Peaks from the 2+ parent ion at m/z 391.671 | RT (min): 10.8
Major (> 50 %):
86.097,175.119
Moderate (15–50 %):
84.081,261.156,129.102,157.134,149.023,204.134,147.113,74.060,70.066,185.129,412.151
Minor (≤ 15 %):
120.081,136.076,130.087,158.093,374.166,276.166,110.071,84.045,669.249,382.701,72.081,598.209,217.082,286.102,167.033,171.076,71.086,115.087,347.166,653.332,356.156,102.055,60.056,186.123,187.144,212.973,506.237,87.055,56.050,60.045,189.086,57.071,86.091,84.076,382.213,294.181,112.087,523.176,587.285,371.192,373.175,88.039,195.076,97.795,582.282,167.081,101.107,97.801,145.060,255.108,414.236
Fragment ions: 147.11 = y1+ +K; 204.13 = y2+ +G; 261.16 = y3+ +G; 412.15 = y4+ +C(triox); 598.21 = y6+ +GE; 669.25 = y7+ +A; 185.13 = b2+ +LA; 371.19 = b4+ +GE; 129.10 = y1-H2O+; 130.09 = y1-NH3+; 186.12 = y2-H2O+; 523.18 = y5-H2O+; 157.13 = a2+; 84.05 = E-H2O immonium; 84.08 = K-NH3 immonium; 86.10 = L/I immonium; 101.11 = K immonium; 102.06 = E immonium
Best hit: LAGEC(triox)GGK
Confidence in the match: probable
PTMs: trioxidation on C5 | Theoretical neutral mass: 781.3276 Da | Cleavages seen: 6 of 7 | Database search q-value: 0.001 | Protein's organism: Bos taurus | Precursor neutral mass: 781.327 Da

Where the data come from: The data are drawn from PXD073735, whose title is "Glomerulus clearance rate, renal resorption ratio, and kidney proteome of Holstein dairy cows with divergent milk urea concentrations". Organism: Bos taurus. The sample: strain: German Holstein; material: kidney cortex and medulla; medium: total mixed ration, 15% crude protein. Protease for the digest: trypsin. Spectra were acquired on Q Exactive HF.